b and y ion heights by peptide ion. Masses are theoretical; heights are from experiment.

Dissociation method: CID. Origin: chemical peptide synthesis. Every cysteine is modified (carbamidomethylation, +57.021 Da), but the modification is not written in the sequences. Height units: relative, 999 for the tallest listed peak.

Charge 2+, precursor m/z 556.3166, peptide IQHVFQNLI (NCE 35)
BEGIN PEAKS
| 245.186 | 120 | y2;
| 359.229 | 70 | y3;
| 379.209 | 50 | b3;
| 434.227 | 110 | b7^2;
| 435.745 | 20 | y7^2;
| 478.277 | 200 | b4;
| 487.287 | 80 | y4;
| 490.769 | 999 | b8^2;
| 499.775 | 40 | y8^2;
| 625.346 | 120 | b5;
| 634.356 | 100 | y5;
| 733.424 | 30 | y6;
| 753.404 | 210 | b6;
| 867.447 | 270 | b7;
| 870.483 | 30 | y7;
| 980.531 | 80 | b8
END PEAKS

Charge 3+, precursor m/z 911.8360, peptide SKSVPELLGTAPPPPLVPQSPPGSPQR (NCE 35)
BEGIN PEAKS
| 369.698 | 40 | y7^2;
| 400.230 | 20 | y3;
| 402.235 | 30 | b4;
| 525.770 | 460 | y10^2;
| 544.284 | 20 | y5;
| 575.304 | 40 | y11^2;
| 590.832 | 20 | b12^2;
| 628.330 | 30 | b6;
| 631.846 | 20 | y12^2;
| 639.359 | 40 | b13^2;
| 641.337 | 50 | y6;
| 680.373 | 30 | y13^2;
| 687.885 | 20 | b14^2;
| 728.899 | 130 | y14^2;
| 736.411 | 20 | b15^2;
| 738.389 | 340 | y7;
| 741.414 | 40 | b7;
| 777.425 | 170 | y15^2;
| 792.953 | 90 | b16^2;
| 825.421 | 999 | y8;
| 842.488 | 490 | b17^2;
| 854.498 | 150 | b8;
| 861.470 | 130 | y17^2;
| 891.014 | 110 | b18^2;
| 940.505 | 110 | y19^2;
| 953.480 | 50 | y9;
| 955.043 | 60 | b19^2;
| 997.047 | 160 | y20^2;
| 998.559 | 170 | b20^2;
| 1012.567 | 50 | b10;
| 1047.086 | 50 | b21^2;
| 1050.533 | 989 | y10;
| 1053.589 | 50 | y21^2;
| 1083.604 | 529 | b11;
| 1095.612 | 30 | b22^2;
| 1118.110 | 20 | y22^2;
| 1124.123 | 30 | b23^2;
| 1149.601 | 90 | y11;
| 1166.637 | 140 | y23^2;
| 1167.639 | 130 | b24^2;
| 1180.657 | 60 | b12;
| 1216.165 | 10 | b25^2;
| 1259.687 | 20 | y25^2;
| 1262.685 | 20 | y12;
| 1277.710 | 30 | b13;
| 1280.194 | 10 | b26^2;
| 1359.738 | 40 | y13;
| 1456.791 | 50 | y14;
| 1553.844 | 20 | y15;
| 1584.900 | 30 | b16;
| 1650.896 | 20 | y16;
| 1683.968 | 290 | b17
END PEAKS

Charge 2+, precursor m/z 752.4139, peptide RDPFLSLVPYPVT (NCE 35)
BEGIN PEAKS
| 316.187 | 170 | y3;
| 358.690 | 10 | b6^2;
| 479.250 | 20 | y4;
| 513.293 | 10 | b9^2;
| 516.257 | 10 | b4;
| 576.303 | 689 | y5;
| 594.824 | 20 | b10^2;
| 629.341 | 80 | b5;
| 643.351 | 130 | b11^2;
| 675.371 | 100 | y6;
| 692.885 | 330 | b12^2;
| 716.373 | 50 | b6;
| 788.455 | 20 | y7;
| 829.457 | 90 | b7;
| 875.487 | 30 | y8;
| 928.525 | 999 | b8;
| 1188.641 | 220 | b10
END PEAKS

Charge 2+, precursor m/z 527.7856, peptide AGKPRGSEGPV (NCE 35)
BEGIN PEAKS
| 215.139 | 120 | y2;
| 257.161 | 20 | b3;
| 272.160 | 90 | y3;
| 354.214 | 20 | b4;
| 392.209 | 30 | b8^2;
| 420.720 | 30 | b9^2;
| 463.756 | 260 | y9^2;
| 469.246 | 340 | b10^2;
| 492.267 | 180 | y10^2;
| 510.315 | 639 | b5;
| 545.257 | 90 | y6;
| 567.336 | 20 | b6;
| 654.368 | 40 | b7;
| 701.358 | 10 | y7;
| 783.411 | 230 | b8;
| 798.410 | 999 | y8;
| 840.432 | 320 | b9
END PEAKS

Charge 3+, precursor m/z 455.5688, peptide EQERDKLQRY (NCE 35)
BEGIN PEAKS
| 182.081 | 10 | y1;
| 290.166 | 20 | y4^2;
| 354.214 | 40 | y5^2;
| 450.233 | 999 | b7^2;
| 466.241 | 40 | y3;
| 489.778 | 30 | y7^2;
| 554.299 | 40 | y8^2;
| 579.325 | 40 | y4;
| 592.313 | 20 | b9^2
END PEAKS

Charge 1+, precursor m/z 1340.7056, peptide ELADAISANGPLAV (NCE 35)
BEGIN PEAKS
| 456.282 | 20 | y5;
| 500.235 | 30 | b5;
| 570.325 | 190 | y6;
| 613.319 | 60 | b6;
| 641.362 | 100 | y7;
| 700.351 | 30 | b7;
| 728.394 | 330 | y8;
| 771.388 | 50 | b8;
| 841.478 | 90 | y9;
| 885.431 | 250 | b9;
| 912.515 | 20 | y10;
| 942.453 | 340 | b10;
| 1027.542 | 60 | y11;
| 1039.505 | 80 | b11;
| 1098.579 | 80 | y12;
| 1152.589 | 350 | b12;
| 1223.627 | 999 | b13
END PEAKS

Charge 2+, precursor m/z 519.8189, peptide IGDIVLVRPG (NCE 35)
BEGIN PEAKS
| 171.113 | 10 | b2;
| 173.092 | 270 | y2;
| 286.140 | 170 | b3;
| 320.711 | 10 | y6^2;
| 329.193 | 529 | y3;
| 377.253 | 30 | y7^2;
| 399.224 | 240 | b4;
| 428.262 | 450 | y4;
| 433.777 | 579 | b8^2;
| 434.766 | 20 | y8^2;
| 463.277 | 150 | y9^2;
| 482.303 | 70 | b9^2;
| 498.292 | 589 | b5;
| 541.346 | 699 | y5;
| 611.376 | 360 | b6;
| 640.414 | 629 | y6;
| 710.445 | 360 | b7;
| 753.498 | 90 | y7;
| 866.546 | 999 | b8;
| 868.525 | 70 | y8;
| 925.547 | 60 | y9
END PEAKS

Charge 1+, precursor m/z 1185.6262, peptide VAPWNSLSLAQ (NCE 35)
BEGIN PEAKS
| 454.245 | 10 | b4;
| 568.288 | 20 | b5;
| 618.346 | 20 | y6;
| 655.320 | 10 | b6;
| 732.389 | 30 | y7;
| 768.404 | 90 | b7;
| 855.436 | 60 | b8;
| 968.520 | 360 | b9;
| 1015.521 | 999 | y9;
| 1039.557 | 480 | b10;
| 1086.558 | 10 | y10
END PEAKS

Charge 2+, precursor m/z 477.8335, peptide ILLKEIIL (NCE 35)
BEGIN PEAKS
| 227.175 | 310 | b2;
| 245.186 | 110 | y2;
| 340.259 | 50 | b3;
| 355.744 | 50 | b6^2;
| 364.749 | 20 | y6^2;
| 412.286 | 340 | b7^2;
| 421.292 | 60 | y7^2;
| 468.354 | 160 | b4;
| 487.313 | 10 | y4;
| 597.397 | 50 | b5;
| 615.408 | 90 | y5;
| 710.481 | 380 | b6;
| 728.492 | 799 | y6;
| 823.565 | 999 | b7;
| 841.576 | 50 | y7
END PEAKS

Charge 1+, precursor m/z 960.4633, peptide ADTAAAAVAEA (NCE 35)
BEGIN PEAKS
| 430.193 | 10 | b5;
| 501.230 | 40 | b6;
| 531.277 | 20 | y6;
| 572.267 | 140 | b7;
| 602.314 | 10 | y7;
| 671.336 | 569 | b8;
| 673.352 | 10 | y8;
| 742.373 | 480 | b9;
| 774.399 | 10 | y9;
| 871.416 | 999 | b10
END PEAKS

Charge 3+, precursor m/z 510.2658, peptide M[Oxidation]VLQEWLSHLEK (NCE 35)
BEGIN PEAKS
| 247.111 | 70 | b2;
| 307.169 | 35 | y5^2;
| 360.195 | 53 | b3;
| 363.711 | 53 | y6^2;
| 389.239 | 18 | y3;
| 456.751 | 105 | y7^2;
| 526.298 | 35 | y4;
| 585.301 | 70 | y9^2;
| 613.330 | 175 | y5;
| 617.296 | 53 | b5;
| 641.843 | 999 | y10^2;
| 691.842 | 123 | b11^2;
| 726.414 | 70 | y6;
| 803.376 | 35 | b6;
| 1041.536 | 18 | y8
END PEAKS

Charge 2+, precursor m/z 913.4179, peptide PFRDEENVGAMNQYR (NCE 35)
BEGIN PEAKS
| 338.182 | 60 | y2;
| 401.230 | 164 | b3;
| 420.195 | 15 | y7^2;
| 444.696 | 149 | b7^2;
| 466.241 | 104 | y3;
| 469.729 | 45 | y8^2;
| 516.257 | 447 | b4;
| 522.741 | 45 | b9^2;
| 526.751 | 15 | y9^2;
| 580.284 | 179 | y4;
| 591.272 | 45 | y10^2;
| 645.299 | 447 | b5;
| 655.793 | 15 | y11^2;
| 680.801 | 89 | b12^2;
| 711.324 | 313 | y5;
| 713.307 | 75 | y12^2;
| 744.830 | 104 | b13^2;
| 774.342 | 686 | b6;
| 782.361 | 537 | y6;
| 791.357 | 507 | y13^2;
| 826.362 | 75 | b14^2;
| 839.383 | 999 | y7;
| 864.892 | 268 | y14^2;
| 888.385 | 298 | b7;
| 938.451 | 343 | y8;
| 987.453 | 268 | b8;
| 1044.474 | 164 | b9;
| 1052.494 | 969 | y9;
| 1115.512 | 298 | b10;
| 1181.537 | 552 | y10;
| 1246.552 | 164 | b11;
| 1310.579 | 865 | y11;
| 1360.595 | 179 | b12;
| 1425.606 | 388 | y12;
| 1488.654 | 164 | b13;
| 1651.717 | 239 | b14
END PEAKS

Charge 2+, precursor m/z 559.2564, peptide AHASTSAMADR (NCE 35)
BEGIN PEAKS
| 209.103 | 333 | b2;
| 280.140 | 166 | b3;
| 492.223 | 111 | y4;
| 523.738 | 333 | y10^2;
| 650.293 | 111 | y6;
| 751.340 | 166 | y7;
| 838.372 | 389 | y8;
| 909.409 | 999 | y9;
| 943.394 | 55 | b10
END PEAKS